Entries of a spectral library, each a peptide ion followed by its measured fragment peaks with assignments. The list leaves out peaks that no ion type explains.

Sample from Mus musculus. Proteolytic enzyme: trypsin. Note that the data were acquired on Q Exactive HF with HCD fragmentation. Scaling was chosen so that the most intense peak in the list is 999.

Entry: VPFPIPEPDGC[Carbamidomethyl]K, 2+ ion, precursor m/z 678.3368
120.081 999 imm F
129.103 583 y1-H2O+
130.087 76 y1-NH3+
133.043 116 imm C(cam)
147.113 97 y1+
169.134 320 a2+
197.129 448 b2+
342.181 76 int. PFP
364.166 226 y3+
430.139 72 int. PDGC[Carbamidomethyl]
439.183 78 int. PEPD
558.234 92 y5-H2O+
576.246 614 y5+
802.341 850 y7+
915.426 66 y8+
1012.477 152 y9+
Conf.: very high, 99%